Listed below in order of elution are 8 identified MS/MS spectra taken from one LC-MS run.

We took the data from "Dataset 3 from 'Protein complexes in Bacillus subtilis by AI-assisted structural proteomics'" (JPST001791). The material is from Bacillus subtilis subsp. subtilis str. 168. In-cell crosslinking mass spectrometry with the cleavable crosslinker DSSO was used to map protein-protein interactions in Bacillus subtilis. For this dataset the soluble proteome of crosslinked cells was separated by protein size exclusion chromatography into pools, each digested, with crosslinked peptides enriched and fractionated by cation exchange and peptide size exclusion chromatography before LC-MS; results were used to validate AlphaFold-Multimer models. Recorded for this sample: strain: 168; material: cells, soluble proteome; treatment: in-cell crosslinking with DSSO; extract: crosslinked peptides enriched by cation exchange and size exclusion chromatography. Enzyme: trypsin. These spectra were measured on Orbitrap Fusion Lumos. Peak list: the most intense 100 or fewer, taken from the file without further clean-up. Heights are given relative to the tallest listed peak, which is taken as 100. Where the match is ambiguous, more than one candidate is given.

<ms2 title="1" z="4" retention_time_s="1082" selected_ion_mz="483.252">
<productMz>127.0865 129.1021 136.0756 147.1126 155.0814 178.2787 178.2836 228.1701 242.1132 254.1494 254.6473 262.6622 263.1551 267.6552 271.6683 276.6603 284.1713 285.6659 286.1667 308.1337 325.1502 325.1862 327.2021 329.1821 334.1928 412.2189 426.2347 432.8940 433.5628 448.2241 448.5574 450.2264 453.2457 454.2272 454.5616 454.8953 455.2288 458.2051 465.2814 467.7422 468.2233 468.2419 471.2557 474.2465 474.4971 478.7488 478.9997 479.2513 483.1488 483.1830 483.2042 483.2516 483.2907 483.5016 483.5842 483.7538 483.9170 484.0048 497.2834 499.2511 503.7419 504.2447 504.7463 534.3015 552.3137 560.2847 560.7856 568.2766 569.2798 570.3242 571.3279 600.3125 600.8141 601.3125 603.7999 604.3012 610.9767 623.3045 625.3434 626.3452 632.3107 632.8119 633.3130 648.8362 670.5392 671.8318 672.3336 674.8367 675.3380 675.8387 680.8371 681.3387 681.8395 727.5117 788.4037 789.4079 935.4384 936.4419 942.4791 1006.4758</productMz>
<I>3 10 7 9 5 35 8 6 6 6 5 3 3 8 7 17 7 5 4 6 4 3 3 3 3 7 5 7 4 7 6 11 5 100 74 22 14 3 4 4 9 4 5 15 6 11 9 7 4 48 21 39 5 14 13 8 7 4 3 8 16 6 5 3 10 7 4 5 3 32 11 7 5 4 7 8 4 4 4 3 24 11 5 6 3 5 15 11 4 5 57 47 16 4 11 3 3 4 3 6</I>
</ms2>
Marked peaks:
147.1126  y1 +K
284.1713  y2 +H
497.2834  y4 +NV
625.3434  y5 +Q
788.4037  y6 +Y
935.4384  y7 +M(+15.99)
468.2233  y7++
1006.4758  y8 +A
503.7419  y8++
560.2847  y9++ +L
603.7999  y10++ +S
632.3107  y11++ +G
680.8371  y12++ +P
454.2272  y12+++
568.2766  y16+++
610.9767  y17+++ +K
228.1701  b2 +VK
570.3242  b6
285.6659  b6++
334.1928  b7++ +P
129.1021  y1-H2O
942.4791  y8-CH4SO
600.3125  y11-CH4SO++
623.3045  y11-H2O++
648.8362  y12-CH4SO++
671.8318  y12-H2O++
465.2814  b5-H2O
552.3137  b6-H2O
276.6603  b6-H2O++
325.1862  b7-H2O++
478.7488  prec-H2O++++
478.9997  prec-NH3++++
483.2516  prec++++
127.0865  int. GP-CO
155.0814  int. GP
242.1132  int. SPG
329.1821  int. GSLA
426.2347  int. PGSLA
136.0756  imm. Y
286.1667  b6++ isotope
454.5616  y12+++ isotope
454.8953  y12+++ 2nd isotope
455.2288  y12+++ 3rd isotope
479.2513  prec-NH3++++ isotope
483.5016  prec++++ isotope
483.7538  prec++++ 2nd isotope
484.0048  prec++++ 3rd isotope
504.2447  y8++ isotope
504.7463  y8++ 2nd isotope
560.7856  y9++ isotope
571.3279  b6 isotope
600.8141  y11-CH4SO++ isotope
601.3125  y11-CH4SO++ 2nd isotope
604.3012  y10++ isotope
632.8119  y11++ isotope
633.3130  y11++ 2nd isotope
681.3387  y12++ isotope
681.8395  y12++ 2nd isotope
789.4079  y6 isotope
936.4419  y7 isotope
Candidate: VKGPTSPGSLAM(+15.99)YQNVHK [very strong, 99%]

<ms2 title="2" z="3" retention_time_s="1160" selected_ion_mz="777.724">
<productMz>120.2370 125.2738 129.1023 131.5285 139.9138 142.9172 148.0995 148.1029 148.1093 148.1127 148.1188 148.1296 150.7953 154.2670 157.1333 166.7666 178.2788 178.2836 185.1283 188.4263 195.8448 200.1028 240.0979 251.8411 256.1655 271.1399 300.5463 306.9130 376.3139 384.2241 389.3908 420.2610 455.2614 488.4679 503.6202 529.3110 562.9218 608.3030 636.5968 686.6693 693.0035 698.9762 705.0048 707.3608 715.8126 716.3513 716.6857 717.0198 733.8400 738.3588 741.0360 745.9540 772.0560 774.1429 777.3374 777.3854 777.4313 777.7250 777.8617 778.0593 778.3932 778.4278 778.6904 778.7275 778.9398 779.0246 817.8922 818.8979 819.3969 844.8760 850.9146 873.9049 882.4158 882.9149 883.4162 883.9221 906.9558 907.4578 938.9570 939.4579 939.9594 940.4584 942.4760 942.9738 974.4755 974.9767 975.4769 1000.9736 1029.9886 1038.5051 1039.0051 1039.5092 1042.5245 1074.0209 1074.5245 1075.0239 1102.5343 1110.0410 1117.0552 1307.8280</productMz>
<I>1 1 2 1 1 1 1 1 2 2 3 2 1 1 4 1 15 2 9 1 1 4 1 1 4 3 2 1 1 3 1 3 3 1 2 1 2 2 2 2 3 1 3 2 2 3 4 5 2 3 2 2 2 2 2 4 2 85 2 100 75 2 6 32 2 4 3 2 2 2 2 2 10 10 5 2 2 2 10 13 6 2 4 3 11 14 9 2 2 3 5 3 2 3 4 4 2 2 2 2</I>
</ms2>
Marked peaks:
817.8922  y13++
882.4158  y14++ +E
938.9570  y15++ +I
974.4755  y16++ +A
1038.5051  y17++ +Q
1074.0209  y18++ +A
716.3513  y18+++
185.1283  b2 +LA
256.1655  b3 +A
384.2241  b4 +Q
455.2614  b5 +A
129.1023  y1-H2O
873.9049  y14-NH3++
906.9558  y15-CH4SO++
942.4760  y16-CH4SO++
1029.9886  y17-NH3++
157.1333  a2
772.0560  prec-NH3+++
777.7250  prec+++
271.1399  int. AAQ
716.6857  y18+++ isotope
717.0198  y18+++ 2nd isotope
778.0593  prec+++ isotope
778.3932  prec+++ 2nd isotope
778.7275  prec+++ 3rd isotope
882.9149  y14++ isotope
883.4162  y14++ 2nd isotope
883.9221  y14++ 3rd isotope
907.4578  y15-CH4SO++ isotope
939.4579  y15++ isotope
939.9594  y15++ 2nd isotope
940.4584  y15++ 3rd isotope
942.9738  y16-CH4SO++ isotope
974.9767  y16++ isotope
975.4769  y16++ 2nd isotope
1039.0051  y17++ isotope
1039.5092  y17++ 2nd isotope
1074.5245  y18++ isotope
1075.0239  y18++ 2nd isotope
Candidate: LAAQAIENDDM(+15.99)ERKNENLIK [strong, 90%]

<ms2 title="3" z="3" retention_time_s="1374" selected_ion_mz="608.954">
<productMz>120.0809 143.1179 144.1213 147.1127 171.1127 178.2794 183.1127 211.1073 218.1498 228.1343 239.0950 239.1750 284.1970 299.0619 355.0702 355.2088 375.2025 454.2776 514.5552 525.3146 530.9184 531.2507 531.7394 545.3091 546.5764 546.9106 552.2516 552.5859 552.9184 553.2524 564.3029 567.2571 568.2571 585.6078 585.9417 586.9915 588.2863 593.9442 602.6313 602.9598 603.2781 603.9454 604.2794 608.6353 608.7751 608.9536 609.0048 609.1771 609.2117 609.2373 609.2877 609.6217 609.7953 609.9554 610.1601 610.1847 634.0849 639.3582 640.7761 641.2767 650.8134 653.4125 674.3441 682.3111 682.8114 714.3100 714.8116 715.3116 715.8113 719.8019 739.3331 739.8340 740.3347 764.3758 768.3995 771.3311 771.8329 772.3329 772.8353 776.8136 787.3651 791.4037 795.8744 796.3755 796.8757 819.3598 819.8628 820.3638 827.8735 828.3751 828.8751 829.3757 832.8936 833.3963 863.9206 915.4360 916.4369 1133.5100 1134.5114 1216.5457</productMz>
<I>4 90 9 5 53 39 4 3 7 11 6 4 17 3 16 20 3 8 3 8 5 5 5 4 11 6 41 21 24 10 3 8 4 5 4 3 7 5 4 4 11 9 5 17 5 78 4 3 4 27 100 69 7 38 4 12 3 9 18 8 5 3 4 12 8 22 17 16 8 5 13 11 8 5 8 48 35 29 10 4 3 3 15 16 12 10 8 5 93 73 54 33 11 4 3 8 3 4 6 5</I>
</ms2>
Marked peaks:
147.1127  y1 +K
218.1498  y2 +A
355.2088  y3 +H
454.2776  y4 +V
525.3146  y5 +A
639.3582  y6 +N
768.3995  y7 +E
915.4360  y8 +M(+15.99)
1133.5100  y10 +SM
567.2571  y10++
640.7761  y11++ +M(+15.99)
714.3100  y12++ +F
771.3311  y13++ +N
514.5552  y13+++
827.8735  y14++ +L
552.2516  y14+++
171.1127  b2 +AV
284.1970  b3 +L
545.3091  b5 +NF
1216.5457  y11-CH4SO
608.7751  y11-CH4SO++
682.3111  y12-CH4SO++
739.3331  y13-CH4SO++
795.8744  y14-CH4SO++
819.3598  y14-NH3++
143.1179  a2
603.2781  prec-NH3+++
608.9536  prec+++
228.1343  int. LN
375.2025  int. LNF
120.0809  imm. F
144.1213  a2 isotope
552.5859  y14+++ isotope
552.9184  y14+++ 2nd isotope
553.2524  y14+++ 3rd isotope
641.2767  y11++ isotope
682.8114  y12-CH4SO++ isotope
714.8116  y12++ isotope
715.3116  y12++ 2nd isotope
715.8113  y12++ 3rd isotope
739.8340  y13-CH4SO++ isotope
740.3347  y13-CH4SO++ 2nd isotope
771.8329  y13++ isotope
772.3329  y13++ 2nd isotope
772.8353  y13++ 3rd isotope
796.3755  y14-CH4SO++ isotope
796.8757  y14-CH4SO++ 2nd isotope
819.8628  y14-NH3++ isotope
820.3638  y14-NH3++ 2nd isotope
828.3751  y14++ isotope
828.8751  y14++ 2nd isotope
829.3757  y14++ 3rd isotope
916.4369  y8 isotope
1134.5114  y10 isotope
Candidate: AVLNFM(+15.99)SMM(+15.99)ENAVHAK [strong, 95%]

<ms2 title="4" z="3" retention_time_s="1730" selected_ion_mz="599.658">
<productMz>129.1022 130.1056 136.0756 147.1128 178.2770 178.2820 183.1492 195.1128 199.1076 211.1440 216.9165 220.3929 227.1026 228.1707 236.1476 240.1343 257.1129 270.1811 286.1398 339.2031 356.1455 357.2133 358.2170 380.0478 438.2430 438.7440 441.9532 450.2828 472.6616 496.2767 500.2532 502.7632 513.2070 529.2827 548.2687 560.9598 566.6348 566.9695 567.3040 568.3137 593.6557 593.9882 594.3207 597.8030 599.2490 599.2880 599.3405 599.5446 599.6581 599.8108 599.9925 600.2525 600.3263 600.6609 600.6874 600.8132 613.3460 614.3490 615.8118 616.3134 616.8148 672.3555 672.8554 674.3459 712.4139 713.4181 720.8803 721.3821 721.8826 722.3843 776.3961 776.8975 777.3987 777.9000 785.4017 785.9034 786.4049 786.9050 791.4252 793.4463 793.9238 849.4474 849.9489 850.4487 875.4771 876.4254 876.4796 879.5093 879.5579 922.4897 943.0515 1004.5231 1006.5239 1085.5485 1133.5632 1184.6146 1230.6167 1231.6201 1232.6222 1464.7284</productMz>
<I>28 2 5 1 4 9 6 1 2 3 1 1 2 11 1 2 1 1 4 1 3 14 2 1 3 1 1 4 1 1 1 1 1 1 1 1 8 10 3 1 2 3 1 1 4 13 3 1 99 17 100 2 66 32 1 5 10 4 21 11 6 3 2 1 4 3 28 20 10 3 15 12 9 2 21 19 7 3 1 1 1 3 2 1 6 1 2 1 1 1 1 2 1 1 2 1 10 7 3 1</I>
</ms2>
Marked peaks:
147.1128  y1 +K
450.2828  y3 +FR
613.3460  y4 +Y
712.4139  y5 +V
875.4771  y6 +Y
438.2430  y6++
1004.5231  y7 +E
502.7632  y7++
1133.5632  y8 +E
1230.6167  y9 +P
615.8118  y9++
672.3555  y10++ +L
720.8803  y11++ +P
785.4017  y12++ +E
849.4474  y13++ +K
566.6348  y13+++
228.1707  b2 +VK
357.2133  b3 +E
793.4463  b7
922.4897  b8 +E
1085.5485  b9 +Y
1184.6146  b10 +V
674.3459  b11++ +Y
129.1022  y1-H2O
776.3961  y12-H2O++
211.1440  b2-NH3
339.2031  b3-H2O
593.6557  prec-H2O+++
593.9882  prec-NH3+++
599.6581  prec+++
199.1076  int. EP-CO
227.1026  int. EP
356.1455  int. PEE
136.0756  imm. Y
130.1056  y1-H2O isotope
358.2170  b3 isotope
438.7440  y6++ isotope
566.9695  y13+++ isotope
567.3040  y13+++ 2nd isotope
594.3207  prec-NH3+++ isotope
599.9925  prec+++ isotope
600.3263  prec+++ 2nd isotope
600.6609  prec+++ 3rd isotope
614.3490  y4 isotope
616.3134  y9++ isotope
616.8148  y9++ 2nd isotope
672.8554  y10++ isotope
713.4181  y5 isotope
721.3821  y11++ isotope
721.8826  y11++ 2nd isotope
722.3843  y11++ 3rd isotope
776.8975  y12-H2O++ isotope
777.3987  y12-H2O++ 2nd isotope
777.9000  y12-H2O++ 3rd isotope
785.9034  y12++ isotope
786.4049  y12++ 2nd isotope
786.9050  y12++ 3rd isotope
849.9489  y13++ isotope
850.4487  y13++ 2nd isotope
876.4796  y6 isotope
1231.6201  y9 isotope
1232.6222  y9 2nd isotope
Candidate: VKEPLPEEYVYFRK [very strong, 99%]

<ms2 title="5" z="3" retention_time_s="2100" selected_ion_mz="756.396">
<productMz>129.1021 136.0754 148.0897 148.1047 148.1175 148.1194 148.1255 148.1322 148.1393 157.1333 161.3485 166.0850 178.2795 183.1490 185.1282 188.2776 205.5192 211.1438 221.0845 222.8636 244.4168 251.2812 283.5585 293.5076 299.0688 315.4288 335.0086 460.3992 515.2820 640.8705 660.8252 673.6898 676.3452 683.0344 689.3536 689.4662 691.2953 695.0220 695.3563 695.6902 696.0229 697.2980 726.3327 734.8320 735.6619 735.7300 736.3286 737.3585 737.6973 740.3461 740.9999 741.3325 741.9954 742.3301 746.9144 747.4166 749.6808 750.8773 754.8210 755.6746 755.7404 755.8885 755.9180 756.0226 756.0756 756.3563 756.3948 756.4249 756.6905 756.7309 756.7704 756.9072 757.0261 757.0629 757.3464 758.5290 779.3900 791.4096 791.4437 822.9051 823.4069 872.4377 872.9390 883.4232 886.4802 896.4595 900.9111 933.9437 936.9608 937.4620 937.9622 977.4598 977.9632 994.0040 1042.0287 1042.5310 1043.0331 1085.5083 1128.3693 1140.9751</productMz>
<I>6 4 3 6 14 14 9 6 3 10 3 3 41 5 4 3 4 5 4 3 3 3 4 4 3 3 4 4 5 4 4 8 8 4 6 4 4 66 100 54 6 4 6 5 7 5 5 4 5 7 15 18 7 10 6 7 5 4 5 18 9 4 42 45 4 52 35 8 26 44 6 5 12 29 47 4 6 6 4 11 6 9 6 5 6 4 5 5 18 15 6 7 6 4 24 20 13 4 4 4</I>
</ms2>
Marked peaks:
515.2820  y5
750.8773  y13++
779.3900  y14++ +G
822.9051  y15++ +S
872.4377  y16++ +V
936.9608  y17++ +E
1042.0287  y19++ +PL
695.0220  y19+++
185.1282  b2 +AI
129.1021  y1-H2O
157.1333  a2
756.3948  prec+++
695.3563  y19+++ isotope
695.6902  y19+++ 2nd isotope
696.0229  y19+++ 3rd isotope
756.7309  prec+++ isotope
823.4069  y15++ isotope
872.9390  y16++ isotope
937.4620  y17++ isotope
937.9622  y17++ 2nd isotope
1042.5310  y19++ isotope
1043.0331  y19++ 2nd isotope
Candidate: AIPLEVSGPFHSELM(+15.99)KPAAEK [strong, 90%]

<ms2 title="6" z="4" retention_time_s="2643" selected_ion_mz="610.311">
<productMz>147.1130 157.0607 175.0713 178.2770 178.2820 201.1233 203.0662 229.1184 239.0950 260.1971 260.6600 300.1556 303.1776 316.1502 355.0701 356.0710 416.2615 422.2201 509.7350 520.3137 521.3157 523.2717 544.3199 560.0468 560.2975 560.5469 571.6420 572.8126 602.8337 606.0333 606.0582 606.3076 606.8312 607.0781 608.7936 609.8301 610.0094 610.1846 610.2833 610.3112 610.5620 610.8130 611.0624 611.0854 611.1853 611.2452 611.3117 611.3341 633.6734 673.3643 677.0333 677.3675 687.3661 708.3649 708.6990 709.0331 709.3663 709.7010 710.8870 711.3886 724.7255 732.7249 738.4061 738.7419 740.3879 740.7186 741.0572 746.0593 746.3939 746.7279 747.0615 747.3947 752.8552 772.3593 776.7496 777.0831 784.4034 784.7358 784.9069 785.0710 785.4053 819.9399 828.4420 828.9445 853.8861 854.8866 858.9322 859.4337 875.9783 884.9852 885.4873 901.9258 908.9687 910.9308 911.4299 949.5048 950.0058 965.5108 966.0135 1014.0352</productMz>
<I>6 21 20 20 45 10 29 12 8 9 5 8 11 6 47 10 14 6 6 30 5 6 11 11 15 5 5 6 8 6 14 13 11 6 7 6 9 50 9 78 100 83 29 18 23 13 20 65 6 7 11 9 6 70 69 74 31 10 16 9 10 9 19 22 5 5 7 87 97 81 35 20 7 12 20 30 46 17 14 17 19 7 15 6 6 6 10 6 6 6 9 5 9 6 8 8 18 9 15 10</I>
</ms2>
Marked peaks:
147.1130  y1 +K
260.1971  y2 +I
520.3137  y4 +PY
260.6600  y4++
572.8126  y9++
710.8870  y11++ +YI
784.4034  y12++ +M[+15.9949]
523.2717  y12+++
708.3649  y17+++
746.0593  y18+++ +I
203.0662  b2 +SD
316.1502  b3 +I
772.3593  b7
509.7350  b9++ +VM[+15.9949]
853.8861  b14++
175.0713  a2
606.0582  prec-NH3++++
610.3112  prec++++
521.3157  y4 isotope
606.3076  prec-NH3++++ isotope
610.5620  prec++++ isotope
610.8130  prec++++ 2nd isotope
611.0624  prec++++ 3rd isotope
708.6990  y17+++ isotope
709.0331  y17+++ 2nd isotope
709.3663  y17+++ 3rd isotope
711.3886  y11++ isotope
746.3939  y18+++ isotope
746.7279  y18+++ 2nd isotope
747.0615  y18+++ 3rd isotope
784.9069  y12++ isotope
785.4053  y12++ 2nd isotope
Candidate: SDIGRENVM[+15.9949]YIHC[+71.0371]TLVPYIK [strong, 90%]

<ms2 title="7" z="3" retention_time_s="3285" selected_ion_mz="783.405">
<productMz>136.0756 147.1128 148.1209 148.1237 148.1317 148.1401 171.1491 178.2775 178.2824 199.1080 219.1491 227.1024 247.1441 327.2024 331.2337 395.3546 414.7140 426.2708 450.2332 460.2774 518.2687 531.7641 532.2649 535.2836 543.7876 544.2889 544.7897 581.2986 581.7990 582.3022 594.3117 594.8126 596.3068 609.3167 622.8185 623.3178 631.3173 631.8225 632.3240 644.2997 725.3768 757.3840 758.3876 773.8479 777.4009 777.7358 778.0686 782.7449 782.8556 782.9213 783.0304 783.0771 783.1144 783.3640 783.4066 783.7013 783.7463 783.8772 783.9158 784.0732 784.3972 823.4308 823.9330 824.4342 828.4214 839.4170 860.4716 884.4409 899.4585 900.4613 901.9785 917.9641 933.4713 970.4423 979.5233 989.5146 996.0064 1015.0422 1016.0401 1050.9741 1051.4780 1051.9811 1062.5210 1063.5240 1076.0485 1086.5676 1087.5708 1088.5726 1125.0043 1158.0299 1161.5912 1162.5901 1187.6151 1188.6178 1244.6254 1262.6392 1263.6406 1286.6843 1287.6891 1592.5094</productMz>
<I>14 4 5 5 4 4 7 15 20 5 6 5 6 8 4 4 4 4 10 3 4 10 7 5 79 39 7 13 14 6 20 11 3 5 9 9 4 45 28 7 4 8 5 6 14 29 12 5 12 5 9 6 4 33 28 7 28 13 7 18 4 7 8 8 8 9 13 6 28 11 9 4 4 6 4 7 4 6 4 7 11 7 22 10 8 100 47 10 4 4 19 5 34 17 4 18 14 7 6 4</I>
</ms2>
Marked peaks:
147.1128  y1 +K
331.2337  y3 +AL
460.2774  y4 +E
860.4716  y8
989.5146  y9 +E
1086.5676  y10 +P
543.7876  y10++
1187.6151  y11 +T
594.3117  y11++
1286.6843  y12 +V
725.3768  y13++ +Y
644.2997  b7
757.3840  b8 +I
828.4214  b9 +A
414.7140  b9++
899.4585  b10 +A
450.2332  b10++
1062.5210  b11 +Y
531.7641  b11++
1161.5912  b12 +V
581.2986  b12++
1262.6392  b13 +T
631.8225  b13++
227.1024  b2-NH3
1244.6254  b13-H2O
622.8185  b13-H2O++
777.4009  prec-H2O+++
777.7358  prec-NH3+++
783.4066  prec+++
199.1080  int. TP
327.2024  int. AIAA
136.0756  imm. Y
532.2649  b11++ isotope
544.2889  y10++ isotope
544.7897  y10++ 2nd isotope
581.7990  b12++ isotope
582.3022  b12++ 2nd isotope
594.8126  y11++ isotope
623.3178  b13-H2O++ isotope
632.3240  b13++ isotope
758.3876  b8 isotope
778.0686  prec-NH3+++ isotope
783.7463  prec+++ isotope
900.4613  b10 isotope
1063.5240  b11 isotope
1087.5708  y10 isotope
1088.5726  y10 2nd isotope
1162.5901  b12 isotope
1188.6178  y11 isotope
1263.6406  b13 isotope
1287.6891  y12 isotope
Candidate: DKGGNTAIAAYVTPETADIEALK [very strong, 99%]

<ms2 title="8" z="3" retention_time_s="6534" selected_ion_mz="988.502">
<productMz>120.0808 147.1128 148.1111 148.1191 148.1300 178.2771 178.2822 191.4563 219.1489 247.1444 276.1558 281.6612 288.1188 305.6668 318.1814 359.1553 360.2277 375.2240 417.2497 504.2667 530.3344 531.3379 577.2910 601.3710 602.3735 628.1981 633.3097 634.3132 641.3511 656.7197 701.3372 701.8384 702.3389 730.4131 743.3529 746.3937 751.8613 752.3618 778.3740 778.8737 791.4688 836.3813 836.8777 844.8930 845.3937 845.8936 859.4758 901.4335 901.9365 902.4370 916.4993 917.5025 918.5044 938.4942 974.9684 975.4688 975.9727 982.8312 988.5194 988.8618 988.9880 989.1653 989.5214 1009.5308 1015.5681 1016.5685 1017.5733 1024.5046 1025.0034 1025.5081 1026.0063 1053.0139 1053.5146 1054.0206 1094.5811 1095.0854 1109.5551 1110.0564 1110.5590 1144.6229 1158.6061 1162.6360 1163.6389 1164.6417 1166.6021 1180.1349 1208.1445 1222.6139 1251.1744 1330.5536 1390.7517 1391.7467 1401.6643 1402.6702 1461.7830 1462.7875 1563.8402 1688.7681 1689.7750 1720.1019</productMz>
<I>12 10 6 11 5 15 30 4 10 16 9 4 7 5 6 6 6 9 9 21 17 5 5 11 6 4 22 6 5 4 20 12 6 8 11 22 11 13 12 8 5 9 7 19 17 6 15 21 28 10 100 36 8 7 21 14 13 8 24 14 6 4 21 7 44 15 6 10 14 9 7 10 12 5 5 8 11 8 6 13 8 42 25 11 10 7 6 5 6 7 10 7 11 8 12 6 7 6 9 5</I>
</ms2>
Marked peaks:
147.1128  y1 +K
276.1558  y2 +E
375.2240  y3 +V
504.2667  y4 +E
633.3097  y5 +E
746.3937  y6 +I
859.4758  y7 +L
916.4993  y8 +G
1015.5681  y9 +V
1162.6360  y10 +F
1390.7517  y12 +DL
1461.7830  y13 +A
247.1444  b2 +FV
360.2277  b3 +I
417.2497  b4 +G
530.3344  b5 +L
601.3710  b6 +A
730.4131  b7 +E
1401.6643  b13
1688.7681  b16 +TAD
1144.6229  y10-H2O
219.1489  a2
982.8312  prec-NH3+++
288.1188  int. TAD
359.1553  int. ATAD
120.0808  imm. F
531.3379  b5 isotope
602.3735  b6 isotope
634.3132  y5 isotope
917.5025  y8 isotope
918.5044  y8 2nd isotope
1016.5685  y9 isotope
1017.5733  y9 2nd isotope
1163.6389  y10 isotope
1164.6417  y10 2nd isotope
1391.7467  y12 isotope
1402.6702  b13 isotope
1462.7875  y13 isotope
1689.7750  b16 isotope
Candidate: FVIGLAEENQDNATADLFVGLIEEVEK [very strong, 99%]